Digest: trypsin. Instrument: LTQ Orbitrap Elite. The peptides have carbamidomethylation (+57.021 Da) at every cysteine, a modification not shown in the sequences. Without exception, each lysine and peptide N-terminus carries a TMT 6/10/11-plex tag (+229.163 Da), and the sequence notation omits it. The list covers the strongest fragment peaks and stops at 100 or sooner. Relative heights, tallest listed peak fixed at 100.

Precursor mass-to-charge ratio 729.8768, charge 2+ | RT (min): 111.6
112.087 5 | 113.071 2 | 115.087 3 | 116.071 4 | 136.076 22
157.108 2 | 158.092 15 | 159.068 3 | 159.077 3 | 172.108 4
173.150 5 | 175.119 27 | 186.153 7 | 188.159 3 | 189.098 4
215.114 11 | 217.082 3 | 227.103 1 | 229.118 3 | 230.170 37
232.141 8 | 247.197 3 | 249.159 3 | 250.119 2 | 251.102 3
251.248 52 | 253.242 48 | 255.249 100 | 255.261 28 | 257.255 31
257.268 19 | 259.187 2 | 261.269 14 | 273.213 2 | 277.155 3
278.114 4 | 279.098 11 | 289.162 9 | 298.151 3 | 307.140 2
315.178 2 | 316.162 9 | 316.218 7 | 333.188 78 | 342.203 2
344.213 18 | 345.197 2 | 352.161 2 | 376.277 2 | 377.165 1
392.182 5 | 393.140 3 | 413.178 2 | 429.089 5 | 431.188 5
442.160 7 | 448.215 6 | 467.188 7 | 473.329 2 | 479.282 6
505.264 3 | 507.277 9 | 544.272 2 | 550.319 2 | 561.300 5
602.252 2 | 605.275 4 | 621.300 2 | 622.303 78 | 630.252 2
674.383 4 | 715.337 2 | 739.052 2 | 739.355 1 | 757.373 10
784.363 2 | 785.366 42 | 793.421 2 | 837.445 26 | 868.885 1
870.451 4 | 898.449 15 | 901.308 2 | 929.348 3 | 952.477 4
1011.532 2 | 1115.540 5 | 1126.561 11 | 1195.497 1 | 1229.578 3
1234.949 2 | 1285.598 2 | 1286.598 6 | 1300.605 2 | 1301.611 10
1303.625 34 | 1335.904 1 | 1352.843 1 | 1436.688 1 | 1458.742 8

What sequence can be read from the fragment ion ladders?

The precursor, m/z 729.8768 with charge state 2+, has neutral mass 1457.739 Da.

The y series is read from the C-terminus and starts from water plus a proton (19.018):
y1 175.119: +156.101 = R
y2 232.141: +57.022 = G
y3 333.188: +101.047 = T
y4 448.215: +115.027 = D
y5 561.300: +113.085 = L/I
y6 674.383: +113.083 = L/I
y7 837.445: +163.062 = Y
y8 952.477: +115.032 = D
y9 1115.540: +163.063 = Y
Whole peptide (MH+) minus the last y ion: 343.21 = N with the terminal +229.16

b ions read from the N-terminal end; the starting point is a proton (1.007):
b1 344.213: +343.206 = N with the terminal +229.16
b2 507.277: +163.064 = Y
b3 622.303: +115.026 = D
b4 785.366: +163.063 = Y
b5 898.449: +113.083 = L/I
b6 1011.532: +113.083 = L/I
b7 1126.561: +115.029 = D
Step from the final b ion to the whole peptide (MH+ - H2O): 314.17 = a gap of unknown composition

The peptide in the match is NYDYILDTGR, at 1457.735 Da by calculation. Note that the steps do not separate L from I.

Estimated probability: 0.99
Fragment ions: R-NH3 immonium at 112.087, Y immonium at 136.076, y(1)-H2O at 157.108, y(1)-NH3 at 158.092, int(TG) at 159.077, y(1) at 175.119, y(2)-NH3 at 215.114, int(DT) at 217.082, int(LD) at 229.118, whole tag at 230.170, y(2) at 232.141, int(YI-CO) at 249.159, int(YD-CO) at 251.102, int(YI) at 277.155, int(YD) at 279.098, y(3)-H2O at 315.178, y(3)-NH3 at 316.162, a(1) at 316.218, y(3) at 333.188, int(ILD) at 342.203, b(1) at 344.213, int(DYI) at 392.182, y(4)-NH3 at 431.188, int(YDY) at 442.160, y(4) at 448.215, a(2) at 479.282, int(DYIL) at 505.264, b(2) at 507.277, y(5)-NH3 at 544.272, y(5) at 561.300, b(3)-NH3 at 605.275, b(3) at 622.303, y(6) at 674.383, a(4) at 757.373, b(4) at 785.366, y(7) at 837.445, a(5) at 870.451, b(5) at 898.449, y(8) at 952.477, b(6) at 1011.532, y(9) at 1115.540, b(7) at 1126.561, precursor at 1458.742